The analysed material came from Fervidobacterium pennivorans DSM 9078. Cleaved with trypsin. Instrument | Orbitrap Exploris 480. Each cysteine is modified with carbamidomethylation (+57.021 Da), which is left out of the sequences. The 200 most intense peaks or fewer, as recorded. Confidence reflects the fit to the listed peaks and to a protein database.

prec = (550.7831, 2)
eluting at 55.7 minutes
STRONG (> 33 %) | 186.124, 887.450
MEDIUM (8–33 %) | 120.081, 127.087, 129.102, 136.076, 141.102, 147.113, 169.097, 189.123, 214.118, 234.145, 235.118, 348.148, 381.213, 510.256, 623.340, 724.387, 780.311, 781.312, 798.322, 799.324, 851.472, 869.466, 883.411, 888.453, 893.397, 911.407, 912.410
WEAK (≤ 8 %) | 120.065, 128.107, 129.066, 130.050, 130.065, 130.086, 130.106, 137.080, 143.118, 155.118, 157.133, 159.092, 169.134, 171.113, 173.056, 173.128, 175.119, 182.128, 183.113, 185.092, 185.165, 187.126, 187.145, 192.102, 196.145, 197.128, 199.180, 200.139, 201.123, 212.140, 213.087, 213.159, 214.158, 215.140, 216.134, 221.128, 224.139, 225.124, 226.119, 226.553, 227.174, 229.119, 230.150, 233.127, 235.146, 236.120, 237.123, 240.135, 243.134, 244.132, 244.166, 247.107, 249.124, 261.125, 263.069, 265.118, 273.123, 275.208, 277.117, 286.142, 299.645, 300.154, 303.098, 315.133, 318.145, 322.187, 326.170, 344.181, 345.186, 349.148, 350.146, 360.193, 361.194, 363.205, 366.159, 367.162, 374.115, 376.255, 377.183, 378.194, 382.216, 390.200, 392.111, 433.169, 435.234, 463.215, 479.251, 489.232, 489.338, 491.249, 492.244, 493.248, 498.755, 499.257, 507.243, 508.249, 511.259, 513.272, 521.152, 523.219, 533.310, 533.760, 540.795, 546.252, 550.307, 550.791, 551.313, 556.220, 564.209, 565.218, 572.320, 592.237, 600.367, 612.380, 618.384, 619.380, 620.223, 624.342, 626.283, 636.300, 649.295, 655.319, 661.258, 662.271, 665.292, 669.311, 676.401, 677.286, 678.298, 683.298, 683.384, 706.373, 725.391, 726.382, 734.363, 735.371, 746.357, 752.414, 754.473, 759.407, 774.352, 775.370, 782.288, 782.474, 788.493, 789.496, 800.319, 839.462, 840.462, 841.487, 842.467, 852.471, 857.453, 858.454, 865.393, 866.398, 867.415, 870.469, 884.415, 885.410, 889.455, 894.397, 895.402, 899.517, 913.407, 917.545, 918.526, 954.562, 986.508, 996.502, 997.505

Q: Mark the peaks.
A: imm(F) = 120.081 | y1-H2O = 129.102 | y1-NH3 = 130.086 | imm(Y) = 136.076 | imm(Y) isotope = 137.080 | y1 = 147.113 | a2 = 186.124 | a2 isotope = 187.126 | int. TI-CO = 187.145 | int. TI-H2O = 197.128 | b2 = 214.118 | int. TI = 215.140 | y2-H2O = 216.134 | int. IE-H2O = 225.124 | y2 = 234.145 | y2 isotope = 235.146 | int. YT-CO = 237.123 | int. IE = 243.134 | int. YT-H2O = 247.107 | int. EF-CO = 249.124 | int. YT = 265.118 | int. EF = 277.117 | int. TIE-H2O = 326.170 | int. TIE = 344.181 | int. TIE isotope = 345.186 | y3-H2O = 363.205 | b3 = 377.183 | y3 = 381.213 | y3 isotope = 382.216 | int. IEF = 390.200 | int. TIEF = 491.249 | y4-H2O = 492.244 | y4-H2O isotope = 493.248 | int. YTIE = 507.243 | int. YTIE isotope = 508.249 | y4 = 510.256 | y4 isotope = 511.259 | y5 = 623.340 | y5 isotope = 624.342 | y6-H2O = 706.373 | y6 = 724.387 | y6 isotope = 725.391 | y7 = 887.450 | y7 isotope = 888.453 | y7 2nd isotope = 889.455

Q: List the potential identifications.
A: NVYTIEFSK
Est. probability: 99%

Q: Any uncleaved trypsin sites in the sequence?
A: There are none.

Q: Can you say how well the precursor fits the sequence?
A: The expected m/z is 550.7848, making the error -3.0 ppm.